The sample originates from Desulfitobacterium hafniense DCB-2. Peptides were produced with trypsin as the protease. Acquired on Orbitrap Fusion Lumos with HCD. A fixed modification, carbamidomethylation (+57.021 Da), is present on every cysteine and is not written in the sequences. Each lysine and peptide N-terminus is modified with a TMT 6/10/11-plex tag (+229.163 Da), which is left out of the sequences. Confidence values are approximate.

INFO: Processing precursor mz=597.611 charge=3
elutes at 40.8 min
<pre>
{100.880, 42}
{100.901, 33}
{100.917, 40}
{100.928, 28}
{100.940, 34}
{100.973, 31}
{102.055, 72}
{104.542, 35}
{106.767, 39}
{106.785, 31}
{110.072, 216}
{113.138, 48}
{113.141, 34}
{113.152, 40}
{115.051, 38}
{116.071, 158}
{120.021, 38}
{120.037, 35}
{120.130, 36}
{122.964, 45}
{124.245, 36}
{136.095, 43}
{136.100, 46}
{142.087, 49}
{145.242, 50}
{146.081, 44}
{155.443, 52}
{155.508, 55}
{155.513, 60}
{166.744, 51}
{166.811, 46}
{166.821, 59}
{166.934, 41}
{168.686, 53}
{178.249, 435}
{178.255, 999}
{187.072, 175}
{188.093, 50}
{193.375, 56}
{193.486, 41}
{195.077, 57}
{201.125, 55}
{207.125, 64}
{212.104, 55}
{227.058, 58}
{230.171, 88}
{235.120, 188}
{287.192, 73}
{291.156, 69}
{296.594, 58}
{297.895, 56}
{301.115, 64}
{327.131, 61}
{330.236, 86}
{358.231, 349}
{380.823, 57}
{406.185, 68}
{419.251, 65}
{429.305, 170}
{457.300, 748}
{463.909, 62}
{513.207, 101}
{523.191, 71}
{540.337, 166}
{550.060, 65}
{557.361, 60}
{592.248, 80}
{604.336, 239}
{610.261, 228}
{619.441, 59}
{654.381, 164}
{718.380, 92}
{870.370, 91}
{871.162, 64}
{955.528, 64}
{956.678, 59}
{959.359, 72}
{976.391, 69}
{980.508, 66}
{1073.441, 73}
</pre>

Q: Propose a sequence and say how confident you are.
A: GAVM(ox)NPNDHPHGGGEG 99%

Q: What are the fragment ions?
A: imm. E at 102.055; imm. H at 110.072; y2-H2O at 187.072; tag ion at 230.171; b1 at 287.192; y4-H2O at 301.115; int PND at 327.131; a2 at 330.236; b2 at 358.231; int PHGGG at 406.185; a3 at 429.305; b3 at 457.300; y6 at 513.207; b4-CH4SO at 540.337; y7-H2O at 592.248; b4 at 604.336; y7 at 610.261; b5-CH4SO at 654.381; b5 at 718.380; y10-NH3 at 959.359; y10 at 976.391; b8-CH4SO at 980.508; y11 at 1073.441

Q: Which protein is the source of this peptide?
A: Large ribosomal subunit protein uL2 (rplB, B8G1W9), residues 222 to 237.

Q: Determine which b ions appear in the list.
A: b1, b2, b3, b4 and b5.